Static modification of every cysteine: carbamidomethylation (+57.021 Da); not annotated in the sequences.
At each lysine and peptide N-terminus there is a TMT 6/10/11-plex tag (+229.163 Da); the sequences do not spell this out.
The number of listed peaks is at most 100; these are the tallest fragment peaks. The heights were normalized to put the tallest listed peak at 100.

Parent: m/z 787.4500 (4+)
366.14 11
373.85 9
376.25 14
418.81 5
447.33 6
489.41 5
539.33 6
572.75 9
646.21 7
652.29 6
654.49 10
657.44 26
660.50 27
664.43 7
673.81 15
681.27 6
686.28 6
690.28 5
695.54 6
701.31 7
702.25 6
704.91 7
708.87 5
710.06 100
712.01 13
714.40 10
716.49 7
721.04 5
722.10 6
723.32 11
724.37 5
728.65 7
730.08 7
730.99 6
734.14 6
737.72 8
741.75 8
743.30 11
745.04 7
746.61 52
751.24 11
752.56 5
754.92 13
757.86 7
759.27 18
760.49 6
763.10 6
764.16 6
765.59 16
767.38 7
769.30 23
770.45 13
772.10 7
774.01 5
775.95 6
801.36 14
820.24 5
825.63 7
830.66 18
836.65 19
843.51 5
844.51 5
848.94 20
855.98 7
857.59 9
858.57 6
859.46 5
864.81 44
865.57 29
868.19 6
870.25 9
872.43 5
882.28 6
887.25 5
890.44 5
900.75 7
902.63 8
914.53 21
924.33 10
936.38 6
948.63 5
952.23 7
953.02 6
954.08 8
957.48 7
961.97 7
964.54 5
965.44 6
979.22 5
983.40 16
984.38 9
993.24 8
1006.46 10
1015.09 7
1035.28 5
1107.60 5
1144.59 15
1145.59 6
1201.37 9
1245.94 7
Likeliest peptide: IVPIAIQLNQVPGDENPIFLPSDAK
Probability correct: 0.99
Modified residues: only the fixed ones; Error: -2.7 ppm; Cleavages seen: 11 of 24
Interpreted peaks: 376.25 [y1], 447.33 [y2], 746.61 [y5], 373.85 [y5²⁺], 1006.46 [y7], 864.81 [y14²⁺], 914.53 [y15²⁺], 539.33 [b3], 723.32 [b5], 836.65 [b6], 964.54 [b7], 710.06 [b11²⁺], 1144.59 [b19²⁺], 1201.37 [b20²⁺], 724.37 [b5 M+1]

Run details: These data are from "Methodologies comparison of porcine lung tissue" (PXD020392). Origin (species): Sus scrofa domesticus. The sample: material: lung tissue; tmt mix: control and hydrogen sulfide inhalation lung samples; fraction: fraction 4. The digestion used trypsin. Precursors were fragmented using CID; instrument: Orbitrap Fusion Lumos. Fragment masses are of low resolution, good to about 0.5 m/z.